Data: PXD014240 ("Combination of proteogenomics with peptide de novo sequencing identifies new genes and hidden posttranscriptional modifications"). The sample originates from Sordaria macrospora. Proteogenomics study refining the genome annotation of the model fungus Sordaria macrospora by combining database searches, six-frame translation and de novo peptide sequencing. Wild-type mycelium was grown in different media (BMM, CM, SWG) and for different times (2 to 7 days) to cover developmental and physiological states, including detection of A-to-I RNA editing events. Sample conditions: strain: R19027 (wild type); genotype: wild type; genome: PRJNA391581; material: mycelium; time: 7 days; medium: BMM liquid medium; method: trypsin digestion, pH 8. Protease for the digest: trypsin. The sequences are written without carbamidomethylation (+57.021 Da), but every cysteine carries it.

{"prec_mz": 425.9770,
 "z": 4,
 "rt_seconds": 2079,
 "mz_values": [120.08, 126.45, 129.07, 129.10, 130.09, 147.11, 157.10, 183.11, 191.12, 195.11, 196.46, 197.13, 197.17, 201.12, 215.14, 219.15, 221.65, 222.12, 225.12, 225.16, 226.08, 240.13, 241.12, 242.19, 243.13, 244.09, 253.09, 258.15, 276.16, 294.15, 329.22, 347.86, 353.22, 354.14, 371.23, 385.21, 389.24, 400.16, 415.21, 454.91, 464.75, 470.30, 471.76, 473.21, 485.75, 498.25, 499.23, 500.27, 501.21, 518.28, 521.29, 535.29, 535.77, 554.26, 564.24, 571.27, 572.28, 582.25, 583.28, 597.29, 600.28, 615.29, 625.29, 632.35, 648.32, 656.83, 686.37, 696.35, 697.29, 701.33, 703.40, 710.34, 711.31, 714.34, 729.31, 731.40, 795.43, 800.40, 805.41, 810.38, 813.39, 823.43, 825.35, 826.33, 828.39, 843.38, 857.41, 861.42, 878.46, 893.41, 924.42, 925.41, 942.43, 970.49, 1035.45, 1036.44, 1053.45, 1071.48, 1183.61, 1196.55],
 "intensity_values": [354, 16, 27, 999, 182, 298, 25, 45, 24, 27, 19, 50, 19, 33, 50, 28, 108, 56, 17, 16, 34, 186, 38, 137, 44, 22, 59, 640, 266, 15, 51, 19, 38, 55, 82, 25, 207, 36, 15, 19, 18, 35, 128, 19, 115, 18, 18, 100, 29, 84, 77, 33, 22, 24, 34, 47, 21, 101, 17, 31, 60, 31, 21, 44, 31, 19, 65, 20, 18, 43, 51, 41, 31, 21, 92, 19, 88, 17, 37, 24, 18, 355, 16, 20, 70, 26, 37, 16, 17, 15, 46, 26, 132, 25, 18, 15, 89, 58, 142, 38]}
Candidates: {"LKEVTDHFVNELEK": "very strong, 99%"}
Theoretical neutral mass: 1699.8781 Da
Error: +0.5 ppm
Explained intensity: 62%
Backbone bonds with an ion: 11 of 13
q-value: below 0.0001
Protein match: Phosphotransferase (SMACR_05818, A0A8S8ZJH6)
Protein positions: 71-84
Species: Sordaria macrospora
Explained peaks:
129.10,y1-H2O
258.15,y2-H2O
823.43,b7
147.11,y1
276.16,y2
389.24,y3
130.09,y1-NH3
1183.61,b10
242.19,b2
485.75,b8++
500.27,y4-H2O
795.43,a7
518.28,y4
371.23,b3
686.37,b6
253.09,int(DH)
354.14,int(TDH)
215.14,int(EL-CO)
183.11,int(VT-H2O)
243.13,int(EL)
353.22,b3-H2O
805.41,b7-H2O
400.16,int(DHF)
470.30,b4
226.08,int(NE-H2O)
535.29,b9++
201.12,int(VT)
648.32,b11-NH3++
615.29,y5-NH3
501.21,int(TDHF)
970.49,b8
244.09,int(NE)
656.83,b11++
731.40,y6
499.23,int(DHFV)
498.25,int(HFVN)
878.46,y7
225.12,int(EL-H2O)
225.16,b2-NH3